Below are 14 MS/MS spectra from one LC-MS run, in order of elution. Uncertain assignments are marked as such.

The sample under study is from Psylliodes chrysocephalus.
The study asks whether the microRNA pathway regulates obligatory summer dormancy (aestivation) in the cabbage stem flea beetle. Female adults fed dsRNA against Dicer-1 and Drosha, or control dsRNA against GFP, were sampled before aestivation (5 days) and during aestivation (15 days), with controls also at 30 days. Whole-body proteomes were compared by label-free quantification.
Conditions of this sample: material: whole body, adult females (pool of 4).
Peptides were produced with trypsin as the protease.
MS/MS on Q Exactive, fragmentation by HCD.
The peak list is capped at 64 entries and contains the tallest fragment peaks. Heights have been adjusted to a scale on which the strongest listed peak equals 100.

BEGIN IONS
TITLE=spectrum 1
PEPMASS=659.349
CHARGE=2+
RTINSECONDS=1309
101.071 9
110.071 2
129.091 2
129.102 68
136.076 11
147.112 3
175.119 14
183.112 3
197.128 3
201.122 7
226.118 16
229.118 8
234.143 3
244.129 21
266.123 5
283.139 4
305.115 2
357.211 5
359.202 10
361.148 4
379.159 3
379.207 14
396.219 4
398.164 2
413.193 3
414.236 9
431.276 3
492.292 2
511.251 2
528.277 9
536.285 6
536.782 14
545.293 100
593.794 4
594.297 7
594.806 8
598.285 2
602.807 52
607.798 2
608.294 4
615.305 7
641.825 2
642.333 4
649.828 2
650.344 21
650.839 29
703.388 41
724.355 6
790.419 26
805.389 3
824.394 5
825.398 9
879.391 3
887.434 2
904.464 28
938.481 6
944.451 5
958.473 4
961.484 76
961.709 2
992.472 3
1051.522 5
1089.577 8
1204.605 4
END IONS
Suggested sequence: KPVIGFNSDPSR picked at isotope +1
Estimated confidence: 50%
Observed mass: 1316.683 Da (M+1 peak)
Peak identities: 175.119 [y1+], 359.202 [y3+], 528.277 [b10++], 594.806 [y11++], 879.391 [y8+], 992.472 [y9+]

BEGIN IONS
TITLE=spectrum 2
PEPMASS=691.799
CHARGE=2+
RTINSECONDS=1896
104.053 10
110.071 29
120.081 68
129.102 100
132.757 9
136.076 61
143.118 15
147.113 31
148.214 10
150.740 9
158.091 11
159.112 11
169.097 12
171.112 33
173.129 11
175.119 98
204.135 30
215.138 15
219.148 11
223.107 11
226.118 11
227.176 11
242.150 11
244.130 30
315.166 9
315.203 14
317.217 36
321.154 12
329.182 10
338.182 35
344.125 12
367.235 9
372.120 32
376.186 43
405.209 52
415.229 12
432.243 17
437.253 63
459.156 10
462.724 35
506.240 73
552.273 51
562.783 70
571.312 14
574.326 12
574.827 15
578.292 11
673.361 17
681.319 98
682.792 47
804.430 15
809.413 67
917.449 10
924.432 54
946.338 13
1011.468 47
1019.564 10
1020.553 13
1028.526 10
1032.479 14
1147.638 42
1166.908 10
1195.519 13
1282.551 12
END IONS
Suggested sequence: C(pyrocam)DLSDKEDVYR
Estimated confidence: 75%
Observed mass: 1381.583 Da
Peak identities: 136.076 [imm(Y)], 158.091 [y1-NH3+], 175.119 [y1+], 244.130 [DK internal], 321.154 [y2-NH3+], 338.182 [y2+], 344.125 [a3+], 372.120 [b3+], 405.209 [y6++], 437.253 [y3+], 459.156 [b4+], 462.724 [y7++], 506.240 [y8++], 552.273 [y4+], 562.783 [y9++], 681.319 [y5+], 682.792 [parent-H2O++], 809.413 [y6+], 924.432 [y7+], 946.338 [b8+], 1011.468 [y8+]

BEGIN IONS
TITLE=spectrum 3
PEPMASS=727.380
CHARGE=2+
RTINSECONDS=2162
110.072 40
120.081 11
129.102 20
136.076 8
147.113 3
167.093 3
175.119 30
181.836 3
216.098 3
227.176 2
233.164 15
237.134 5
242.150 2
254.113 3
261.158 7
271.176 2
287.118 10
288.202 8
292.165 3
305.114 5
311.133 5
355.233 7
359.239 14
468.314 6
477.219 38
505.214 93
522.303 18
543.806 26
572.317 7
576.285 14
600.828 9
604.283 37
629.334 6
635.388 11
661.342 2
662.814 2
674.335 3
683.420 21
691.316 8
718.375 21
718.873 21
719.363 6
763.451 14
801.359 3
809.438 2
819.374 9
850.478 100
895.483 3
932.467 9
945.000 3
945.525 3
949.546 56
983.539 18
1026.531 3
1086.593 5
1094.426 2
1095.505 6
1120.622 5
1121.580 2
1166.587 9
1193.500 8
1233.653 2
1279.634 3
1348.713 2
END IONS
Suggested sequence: VN(-nh3)GGGHVSQIYAIR
Estimated confidence: 75%
Observed mass: 1452.745 Da
Peak identities: 110.072 [imm(H)], 136.076 [imm(Y)], 175.119 [y1+], 216.098 [SQ internal], 237.134 [HV internal], 242.150 [QI internal], 254.113 [b3+], 271.176 [y2-NH3+], 288.202 [y2+], 311.133 [b4+], 359.239 [y3+], 477.219 [a6+], 505.214 [b6+], 522.303 [y4+], 543.806 [y9++], 572.317 [y10++], 576.285 [a7+], 600.828 [y11++], 604.283 [b7+], 629.334 [y12++], 635.388 [y5+], 691.316 [b8+], 718.375 [parent-H2O++], 718.873 [parent-NH3++], 763.451 [y6+], 801.359 [b9-H2O+], 819.374 [b9+], 850.478 [y7+], 949.546 [y8+], 1279.634 [b13+]

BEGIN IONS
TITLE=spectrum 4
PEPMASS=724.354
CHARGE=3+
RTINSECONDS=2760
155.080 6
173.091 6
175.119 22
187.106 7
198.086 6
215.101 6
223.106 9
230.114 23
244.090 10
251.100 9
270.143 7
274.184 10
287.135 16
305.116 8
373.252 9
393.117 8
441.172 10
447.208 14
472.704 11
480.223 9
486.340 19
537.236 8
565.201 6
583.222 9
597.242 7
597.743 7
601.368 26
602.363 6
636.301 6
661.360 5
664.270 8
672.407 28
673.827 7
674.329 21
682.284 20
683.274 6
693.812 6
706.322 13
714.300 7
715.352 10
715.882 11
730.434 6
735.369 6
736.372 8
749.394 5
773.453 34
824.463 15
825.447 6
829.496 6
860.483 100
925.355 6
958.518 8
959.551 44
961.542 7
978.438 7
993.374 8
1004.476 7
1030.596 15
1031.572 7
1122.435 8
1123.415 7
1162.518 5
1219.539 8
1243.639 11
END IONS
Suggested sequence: YSC(cam)TAVNEGGTAVSTADLVVR picked at isotope +1
Estimated confidence: 99%
Mods: carbamidomethylation on C3 | Matched intensity: 59% | Observed mass: 2170.040 Da (M+1 peak) | Residues the ladder does not order: Y1-S2, C3-A5, N7-E8, G9-T11
Peak identities: 155.080 [TA-H2O internal], 173.091 [TA internal], 175.119 [y1+], 187.106 [VS internal], 223.106 [a2+], 230.114 [GTA internal], 251.100 [b2+], 274.184 [y2+], 287.135 [GGTA internal], 373.252 [y3+], 393.117 [b3-H2O+], 486.340 [y4+], 565.201 [b5-H2O+], 583.222 [b5+], 601.368 [y5+], 664.270 [b6-H2O+], 672.407 [y6+], 682.284 [b6+], 736.372 [y15-NH3++], 773.453 [y7+], 860.483 [y8+], 925.355 [b8+], 959.551 [y9+], 1030.596 [y10+], 1122.435 [b11-H2O+], 1123.415 [b11-NH3+]

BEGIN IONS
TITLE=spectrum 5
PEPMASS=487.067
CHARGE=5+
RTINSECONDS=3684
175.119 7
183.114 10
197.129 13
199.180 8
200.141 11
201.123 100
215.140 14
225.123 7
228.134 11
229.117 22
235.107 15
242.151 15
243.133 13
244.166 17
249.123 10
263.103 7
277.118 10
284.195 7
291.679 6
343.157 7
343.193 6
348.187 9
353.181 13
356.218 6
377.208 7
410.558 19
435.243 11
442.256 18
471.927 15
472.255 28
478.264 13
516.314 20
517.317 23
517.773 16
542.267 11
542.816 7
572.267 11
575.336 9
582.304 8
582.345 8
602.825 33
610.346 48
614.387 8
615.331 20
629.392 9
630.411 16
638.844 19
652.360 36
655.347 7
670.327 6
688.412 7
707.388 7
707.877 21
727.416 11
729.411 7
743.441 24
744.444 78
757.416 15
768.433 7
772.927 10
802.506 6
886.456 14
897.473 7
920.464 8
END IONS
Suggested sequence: WRVPAFELQVGLHELLGHGSGK picked at isotope +1
Estimated confidence: 99%
Mods: none | Matched intensity: 28% | Observed mass: 2430.299 Da (M+1 peak) | Residues the ladder does not order: W1-V3, P4-A5, L8-Q9, G11-L12, G17-H18, G19-K22
Peak identities: 284.195 [LLG internal], 348.187 [y4+], 356.218 [ELL internal], 435.243 [y13+++], 442.256 [b3+], 517.773 [y10++], 542.267 [y6+], 602.825 [y12++], 610.346 [b5+], 652.360 [y13++], 655.347 [y7+], 707.388 [y14-H2O++], 707.877 [y14-NH3++], 757.416 [b6+], 768.433 [y8+], 772.927 [y15++], 886.456 [b7+], 897.473 [y9+]

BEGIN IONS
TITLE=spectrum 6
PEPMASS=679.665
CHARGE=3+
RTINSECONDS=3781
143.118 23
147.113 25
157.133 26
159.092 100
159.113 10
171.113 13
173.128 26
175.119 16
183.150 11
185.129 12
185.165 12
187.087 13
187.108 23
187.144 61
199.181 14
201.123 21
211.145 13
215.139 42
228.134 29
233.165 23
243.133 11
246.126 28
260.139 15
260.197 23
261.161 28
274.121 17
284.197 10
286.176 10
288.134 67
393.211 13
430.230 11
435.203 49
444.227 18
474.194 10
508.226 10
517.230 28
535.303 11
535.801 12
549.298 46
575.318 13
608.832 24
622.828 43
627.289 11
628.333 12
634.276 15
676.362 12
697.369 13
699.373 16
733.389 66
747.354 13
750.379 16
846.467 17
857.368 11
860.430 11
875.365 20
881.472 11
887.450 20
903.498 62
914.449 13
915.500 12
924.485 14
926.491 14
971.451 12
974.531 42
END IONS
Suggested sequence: INFHDM(ox)TWAGLGTWELK picked at isotope +2
Estimated confidence: 99%
Mods: oxidation on M6 | Matched intensity: 30% | Observed mass: 2035.973 Da (M+2 peak) | Residues the ladder does not order: I1-N2, F3-D5, M6-T7, W14-E15
Peak identities: 147.113 [y1+], 159.092 [imm(W)], 228.134 [b2+], 260.197 [y2+], 575.318 [y4+], 627.289 [b5+], 676.362 [y5+], 733.389 [y6+], 846.467 [y7+], 857.368 [b7-H2O+], 875.365 [b7+], 903.498 [y8+], 974.531 [y9+]

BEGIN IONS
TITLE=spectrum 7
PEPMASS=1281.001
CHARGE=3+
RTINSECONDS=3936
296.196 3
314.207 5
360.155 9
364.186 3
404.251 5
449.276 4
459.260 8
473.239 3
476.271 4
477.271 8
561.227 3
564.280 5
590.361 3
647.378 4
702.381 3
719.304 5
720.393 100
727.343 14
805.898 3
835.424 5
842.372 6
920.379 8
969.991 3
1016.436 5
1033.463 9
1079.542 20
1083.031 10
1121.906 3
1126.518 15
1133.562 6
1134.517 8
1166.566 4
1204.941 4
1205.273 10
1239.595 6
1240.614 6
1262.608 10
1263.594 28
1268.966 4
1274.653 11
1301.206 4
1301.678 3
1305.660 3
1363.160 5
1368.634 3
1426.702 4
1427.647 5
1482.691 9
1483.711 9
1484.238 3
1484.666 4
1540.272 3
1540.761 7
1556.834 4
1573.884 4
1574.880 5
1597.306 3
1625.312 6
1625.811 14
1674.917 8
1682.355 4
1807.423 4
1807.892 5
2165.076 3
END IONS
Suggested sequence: LISYIGLN(deam)LKDETITPELTNKNEIGNIDYC(cam)GVTK picked at isotope +1
Estimated confidence: 65%
Other possibilities: LISYIGLNLKDETITPELTNKNEIGNIDYC(cam)GVTK picked at isotope +2, probability 25%
A deamidated peptide is hard to tell from a heavier isotope of the unmodified one.
Observed mass: 3839.981 Da (M+1 peak)
Peak identities (first sequence): 296.196 [b3-H2O+], 314.207 [b3+], 364.186 [ISY internal], 404.251 [y4+], 449.276 [a4+], 459.260 [b4-H2O+], 477.271 [b4+], 564.280 [y5+], 590.361 [b5+], 647.378 [b6+], 727.343 [y6+], 805.898 [y14++], 842.372 [y7+], 969.991 [y17++], 1083.031 [y19++], 1126.518 [y10+], 1133.562 [y20++], 1205.273 [y32+++], 1239.595 [y11+], 1240.614 [y22++], 1274.653 [parent-H2O+++], 1368.634 [y12+], 1426.702 [y25++], 1482.691 [y13+], 1540.761 [y27++], 1574.880 [b14+], 1597.306 [y28++], 1625.811 [y29++], 1682.355 [y30++], 1807.423 [y32++], 2165.076 [y19+]

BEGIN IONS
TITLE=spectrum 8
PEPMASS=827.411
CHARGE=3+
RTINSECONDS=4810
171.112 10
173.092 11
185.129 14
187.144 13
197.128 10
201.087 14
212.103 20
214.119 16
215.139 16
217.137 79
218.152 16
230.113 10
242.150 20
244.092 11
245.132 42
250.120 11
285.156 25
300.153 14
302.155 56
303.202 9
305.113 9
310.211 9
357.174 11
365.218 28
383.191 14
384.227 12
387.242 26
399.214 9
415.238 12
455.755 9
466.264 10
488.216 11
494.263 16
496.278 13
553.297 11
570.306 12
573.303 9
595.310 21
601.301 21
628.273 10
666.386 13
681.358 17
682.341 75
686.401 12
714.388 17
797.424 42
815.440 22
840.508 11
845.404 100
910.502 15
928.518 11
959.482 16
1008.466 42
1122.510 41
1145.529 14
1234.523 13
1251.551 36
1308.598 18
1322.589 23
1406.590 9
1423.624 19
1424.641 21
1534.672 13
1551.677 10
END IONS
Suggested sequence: IMGIGELTIQTAENYYSTEFAK picked at isotope +1
Estimated confidence: 99%
Mods: none | Matched intensity: 72% | Observed mass: 2479.211 Da (M+1 peak) | Residues the ladder does not order: I1-M2, G5-E6, Q10-T11, A21-K22
Peak identities: 171.112 [GI internal], 173.092 [TA internal], 187.144 [LT-CO internal], 197.128 [LT-H2O internal], 201.087 [AE internal], 212.103 [QT-H2O internal], 215.139 [LT internal], 217.137 [a2+], 218.152 [y2+], 230.113 [QT internal], 242.150 [IQ internal], 244.092 [EN internal], 245.132 [b2+], 300.153 [IGE internal], 302.155 [b3+], 357.174 [GIGE internal], 365.218 [y3+], 387.242 [a4+], 415.238 [b4+], 494.263 [y4+], 573.303 [a6+], 595.310 [y5+], 601.301 [b6+], 682.341 [y6+], 714.388 [b7+], 797.424 [b8-H2O+], 815.440 [b8+], 845.404 [y7+], 910.502 [b9-H2O+], 928.518 [b9+], 1008.466 [y8+], 1122.510 [y9+], 1234.523 [y10-NH3+], 1251.551 [y10+], 1322.589 [y11+], 1534.672 [y13-NH3+]

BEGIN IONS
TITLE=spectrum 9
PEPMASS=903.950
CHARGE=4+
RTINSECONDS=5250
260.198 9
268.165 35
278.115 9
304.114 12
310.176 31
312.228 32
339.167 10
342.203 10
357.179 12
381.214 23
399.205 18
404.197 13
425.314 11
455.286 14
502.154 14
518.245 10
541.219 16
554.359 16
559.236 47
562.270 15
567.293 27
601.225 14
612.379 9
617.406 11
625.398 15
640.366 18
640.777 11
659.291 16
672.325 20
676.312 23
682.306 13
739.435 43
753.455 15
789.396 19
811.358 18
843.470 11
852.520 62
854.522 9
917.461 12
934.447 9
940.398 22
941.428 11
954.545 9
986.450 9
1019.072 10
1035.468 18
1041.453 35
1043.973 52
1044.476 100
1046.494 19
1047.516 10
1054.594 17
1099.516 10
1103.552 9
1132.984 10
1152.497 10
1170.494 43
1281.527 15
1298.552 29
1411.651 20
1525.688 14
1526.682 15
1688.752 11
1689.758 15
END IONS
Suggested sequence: VLVLEAGGLPSATSDIPGLMYNLQETEEDWAYK picked at isotope +3
Estimated confidence: 99%
Mods: none | Matched intensity: 71% | Observed mass: 3611.771 Da (M+3 peak) | Residues the ladder does not order: V1-V3, P10-I16, P17-M20, E28-D29, Y32-K33
Peak identities: 268.165 [GLP internal], 278.115 [YN internal], 304.114 [TSD internal], 310.176 [y2+], 312.228 [b3+], 342.203 [VLE internal], 357.179 [PSAT internal], 381.214 [y3+], 399.205 [PGLM internal], 425.314 [b4+], 455.286 [LVLE internal], 554.359 [b5+], 559.236 [PSATSD internal], 562.270 [PGLMY internal], 567.293 [y4+], 625.398 [b6+], 640.777 [y10-H2O++], 676.312 [PGLMYN internal], 739.435 [b8+], 811.358 [y6+], 852.520 [b9+], 940.398 [y7+], 986.450 [y16-H2O++], 1035.468 [y17-NH3++], 1041.453 [y8+], 1043.973 [y17++], 1044.476 [y17++ 13C], 1152.497 [y9-H2O+], 1170.494 [y9+], 1281.527 [y10-NH3+], 1298.552 [y10+], 1411.651 [y11+], 1525.688 [y12+], 1526.682 [y12+ 13C], 1688.752 [y13+], 1689.758 [y13+ 13C]

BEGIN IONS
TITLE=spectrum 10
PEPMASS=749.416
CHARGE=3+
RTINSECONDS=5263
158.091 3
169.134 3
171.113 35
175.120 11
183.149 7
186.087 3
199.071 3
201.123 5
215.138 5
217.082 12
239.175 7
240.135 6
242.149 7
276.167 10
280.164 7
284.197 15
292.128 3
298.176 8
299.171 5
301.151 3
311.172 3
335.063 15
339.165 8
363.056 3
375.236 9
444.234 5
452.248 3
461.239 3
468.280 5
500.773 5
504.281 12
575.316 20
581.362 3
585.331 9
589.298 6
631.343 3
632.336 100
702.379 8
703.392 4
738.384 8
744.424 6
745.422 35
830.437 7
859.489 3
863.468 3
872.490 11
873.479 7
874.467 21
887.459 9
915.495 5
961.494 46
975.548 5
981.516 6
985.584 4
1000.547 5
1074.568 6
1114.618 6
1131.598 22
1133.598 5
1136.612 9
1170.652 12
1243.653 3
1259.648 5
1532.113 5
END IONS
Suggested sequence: VALPSLYGALQGLSELGAEVTR picked at isotope +2
Estimated confidence: 99%
Mods: none | Matched intensity: 71% | Observed mass: 2245.226 Da (M+2 peak) | Residues the ladder does not order: V1-A2, P4-S5, G8-A9
Peak identities: 158.091 [y1-NH3+], 171.113 [b2+], 175.120 [y1+], 186.087 [QG internal], 199.071 [SE-H2O internal], 201.123 [SL internal], 217.082 [SE internal], 242.149 [LQ internal], 276.167 [y2+], 280.164 [LPS-H2O internal], 284.197 [b3+], 292.128 [YGA internal], 298.176 [LPS internal], 299.171 [LQG internal], 375.236 [y3+], 461.239 [PSLY internal], 468.280 [b5+], 504.281 [y4+], 575.316 [y5+], 581.362 [b6+], 589.298 [PSLYGA internal], 632.336 [y6+], 744.424 [b7+], 745.422 [y7+], 872.490 [b9+], 874.467 [y8+], 961.494 [y9+], 985.584 [b10+], 1074.568 [y10+], 1131.598 [y11+], 1170.652 [b12+], 1259.648 [y12+]

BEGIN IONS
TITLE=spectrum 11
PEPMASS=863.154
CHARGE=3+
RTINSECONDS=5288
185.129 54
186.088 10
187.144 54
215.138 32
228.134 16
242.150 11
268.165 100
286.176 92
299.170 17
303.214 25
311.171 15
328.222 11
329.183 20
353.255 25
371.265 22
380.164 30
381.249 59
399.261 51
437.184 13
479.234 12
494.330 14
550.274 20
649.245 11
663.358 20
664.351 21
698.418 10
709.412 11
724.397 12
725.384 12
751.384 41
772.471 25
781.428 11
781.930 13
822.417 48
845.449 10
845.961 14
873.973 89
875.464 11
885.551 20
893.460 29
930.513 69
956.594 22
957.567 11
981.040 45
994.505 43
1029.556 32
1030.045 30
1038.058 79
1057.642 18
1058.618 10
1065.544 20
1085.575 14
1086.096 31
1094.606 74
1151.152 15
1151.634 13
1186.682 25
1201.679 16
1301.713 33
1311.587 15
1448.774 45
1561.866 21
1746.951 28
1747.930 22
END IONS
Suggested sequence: IATILNTIGQLFDETALNELIRK picked at isotope +1
Estimated confidence: 99%
Mods: none | Matched intensity: 73% | Observed mass: 2586.440 Da (M+1 peak) | Residues the ladder does not order: I1-A2, N18-I21, R22-K23
Peak identities: 185.129 [b2+], 186.088 [GQ internal], 187.144 [TI-CO internal], 215.138 [TI internal], 228.134 [LN internal], 242.150 [QL internal], 268.165 [b3-H2O+], 286.176 [b3+], 299.170 [IGQ internal], 303.214 [y2+], 311.171 [LNT-H2O internal], 328.222 [TIL internal], 329.183 [LNT internal], 371.265 [a4+], 381.249 [b4-H2O+], 399.261 [b4+], 494.330 [b5-H2O+], 709.412 [b7-H2O+], 772.471 [y6+], 781.428 [y13++], 781.930 [y13++ 13C], 845.449 [y14++], 873.973 [y15++], 885.551 [y7+], 930.513 [y16++], 956.594 [y8+], 981.040 [y17++], 1029.556 [y18-NH3++], 1038.058 [y18++], 1057.642 [y9+], 1086.096 [y19-NH3++], 1094.606 [y19++], 1151.152 [y20++], 1186.682 [y10+], 1201.679 [y21++], 1301.713 [y11+], 1448.774 [y12+], 1561.866 [y13+], 1746.951 [y15+]

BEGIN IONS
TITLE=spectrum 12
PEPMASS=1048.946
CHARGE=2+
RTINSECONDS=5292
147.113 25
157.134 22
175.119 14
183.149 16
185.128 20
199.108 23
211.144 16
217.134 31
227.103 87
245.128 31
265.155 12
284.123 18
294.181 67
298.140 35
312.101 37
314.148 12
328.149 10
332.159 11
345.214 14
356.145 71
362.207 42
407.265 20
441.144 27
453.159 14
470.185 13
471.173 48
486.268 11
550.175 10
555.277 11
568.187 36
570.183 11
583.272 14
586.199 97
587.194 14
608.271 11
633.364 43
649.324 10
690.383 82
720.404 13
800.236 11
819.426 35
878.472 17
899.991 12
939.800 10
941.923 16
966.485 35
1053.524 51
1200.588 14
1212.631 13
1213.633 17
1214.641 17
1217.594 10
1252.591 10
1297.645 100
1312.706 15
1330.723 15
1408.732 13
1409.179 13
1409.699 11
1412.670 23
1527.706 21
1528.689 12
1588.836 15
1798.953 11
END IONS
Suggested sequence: C(pyrocam)APEEDDPFSFEGPEIFK
Estimated confidence: 75%
Observed mass: 2095.877 Da
Peak identities: 147.113 [y1+], 284.123 [EGP internal], 294.181 [y2+], 298.140 [APE internal], 312.101 [b3+], 314.148 [PFS-H2O internal], 332.159 [PFS internal], 356.145 [PEE internal], 407.265 [y3+], 441.144 [b4+], 471.173 [PEED internal], 570.183 [b5+], 586.199 [PEEDD internal], 608.271 [PFSFE internal], 633.364 [y5+], 649.324 [y11++], 690.383 [y6+], 800.236 [b7+], 819.426 [y7+], 941.923 [y16++], 966.485 [y8+], 1053.524 [y9+], 1200.588 [y10+], 1297.645 [y11+], 1412.670 [y12+], 1527.706 [y13+]

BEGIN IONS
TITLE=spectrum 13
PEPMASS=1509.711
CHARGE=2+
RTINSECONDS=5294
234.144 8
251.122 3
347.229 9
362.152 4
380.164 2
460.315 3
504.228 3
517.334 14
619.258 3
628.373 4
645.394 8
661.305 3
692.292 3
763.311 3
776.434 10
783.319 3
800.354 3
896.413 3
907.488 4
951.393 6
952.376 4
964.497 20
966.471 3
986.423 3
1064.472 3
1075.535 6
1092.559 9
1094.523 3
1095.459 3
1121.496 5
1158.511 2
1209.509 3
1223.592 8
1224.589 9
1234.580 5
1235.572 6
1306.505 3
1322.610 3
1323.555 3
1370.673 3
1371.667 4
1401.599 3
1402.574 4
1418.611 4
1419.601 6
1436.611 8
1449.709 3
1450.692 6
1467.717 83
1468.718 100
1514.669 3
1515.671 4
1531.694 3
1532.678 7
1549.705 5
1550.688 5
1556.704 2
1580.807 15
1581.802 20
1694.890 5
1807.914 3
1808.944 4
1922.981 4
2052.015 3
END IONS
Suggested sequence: MFTAGEGSGQENNLLPFMQGMMQGLLSK picked at isotope +2
Estimated confidence: 99%
Mods: none | Matched intensity: 81% | Observed mass: 3017.407 Da (M+2 peak) | Residues the ladder does not order: M1-T3, A4-E11, N13-L14, S27-K28
Peak identities: 234.144 [y2+], 251.122 [a2+], 347.229 [y3+], 362.152 [b3-H2O+], 380.164 [b3+], 460.315 [y4+], 504.228 [PFMQ internal], 517.334 [y5+], 619.258 [b6-H2O+], 628.373 [y6-NH3+], 645.394 [y6+], 692.292 [PFMQGM internal], 763.311 [b8-H2O+], 776.434 [y7+], 907.488 [y8+], 964.497 [y9+], 1075.535 [y10-NH3+], 1092.559 [y10+], 1095.459 [b11+], 1223.592 [y11+], 1224.589 [y11+ 13C], 1306.505 [b13-NH3+], 1370.673 [y12+], 1371.667 [y12+ 13C], 1418.611 [b14-H2O+], 1419.601 [b14-NH3+], 1436.611 [b14+], 1449.709 [y13-H2O+], 1450.692 [y13-NH3+], 1467.717 [y13+], 1468.718 [y13+ 13C], 1531.694 [b15-H2O+], 1532.678 [b15-NH3+], 1549.705 [b15+], 1580.807 [y14+], 1581.802 [y14+ 13C], 1807.914 [y16+]

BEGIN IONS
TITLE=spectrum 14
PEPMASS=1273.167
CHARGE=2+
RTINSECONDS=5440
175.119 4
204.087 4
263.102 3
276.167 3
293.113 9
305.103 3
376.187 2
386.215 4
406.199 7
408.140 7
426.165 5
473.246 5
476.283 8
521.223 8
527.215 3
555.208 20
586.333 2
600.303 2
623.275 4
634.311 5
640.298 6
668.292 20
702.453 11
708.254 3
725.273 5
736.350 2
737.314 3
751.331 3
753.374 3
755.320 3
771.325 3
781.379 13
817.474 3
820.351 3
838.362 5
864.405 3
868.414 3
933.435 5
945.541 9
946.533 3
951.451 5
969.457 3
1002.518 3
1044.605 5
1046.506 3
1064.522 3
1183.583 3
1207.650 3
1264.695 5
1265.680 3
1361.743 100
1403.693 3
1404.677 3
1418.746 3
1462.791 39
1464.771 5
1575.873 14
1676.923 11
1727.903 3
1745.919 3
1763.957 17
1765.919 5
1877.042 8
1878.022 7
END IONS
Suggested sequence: FDYEILSTLTPGYVGADLISLTR picked at isotope +1
Estimated confidence: 99%
Mods: none | Matched intensity: 75% | Observed mass: 2544.319 Da (M+1 peak) | Residues the ladder does not order: F1-D2, G12-Y13, G15-A16, S20-L21
Peak identities: 175.119 [y1+], 263.102 [b2+], 276.167 [y2+], 293.113 [YE internal], 406.199 [YEI internal], 408.140 [DYE internal], 426.165 [b3+], 476.283 [y4+], 521.223 [DYEI internal], 527.215 [a4+], 555.208 [b4+], 640.298 [a5+], 668.292 [b5+], 702.453 [y6+], 781.379 [b6+], 817.474 [y7+], 868.414 [b7+], 945.541 [y9+], 951.451 [b8-H2O+], 969.457 [b8+], 1044.605 [y10+], 1064.522 [b9-H2O+], 1183.583 [b10+], 1264.695 [y12+], 1361.743 [y13+], 1462.791 [y14+], 1575.873 [y15+], 1676.923 [y16+], 1763.957 [y17+], 1877.042 [y18+]